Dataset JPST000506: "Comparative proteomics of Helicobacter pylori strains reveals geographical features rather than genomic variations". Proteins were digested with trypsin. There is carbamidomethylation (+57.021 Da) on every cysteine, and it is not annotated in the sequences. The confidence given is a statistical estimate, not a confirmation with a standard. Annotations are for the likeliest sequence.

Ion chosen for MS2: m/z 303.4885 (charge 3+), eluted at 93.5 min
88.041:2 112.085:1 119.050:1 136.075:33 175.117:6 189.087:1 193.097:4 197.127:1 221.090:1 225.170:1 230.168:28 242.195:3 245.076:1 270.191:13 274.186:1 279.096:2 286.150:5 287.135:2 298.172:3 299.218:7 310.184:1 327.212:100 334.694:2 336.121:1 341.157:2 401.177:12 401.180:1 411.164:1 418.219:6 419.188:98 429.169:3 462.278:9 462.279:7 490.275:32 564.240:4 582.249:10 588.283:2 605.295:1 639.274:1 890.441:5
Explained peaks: 175.117 = y1; 419.188 = y3; 582.249 = y4; 639.274 = y5; 270.191 = b2; 327.212 = b3; 490.275 = b4; 605.295 = b5; 286.150 = y2-H2O; 287.135 = y2-NH3; 401.177 = y3-H2O; 564.240 = y4-H2O; 310.184 = b3-NH3; 242.195 = a2; 299.218 = a3; 462.279 = a4; 193.097 = internal-GY-CO; 221.090 = internal-GY; 245.076 = internal-DE; 279.096 = internal-YD; 112.085 = immonium R-NH3; 136.075 = immonium Y
Candidates, best first:
#1 RLGYDER: high, 99%
Modifications: none; Calculated mass: 907.4512 Da; Precursor mass error: -8.2 ppm; Bonds covered: 5 of 6; Measured neutral mass: 907.444 Da; Residues whose order the peaks leave open: R1-L2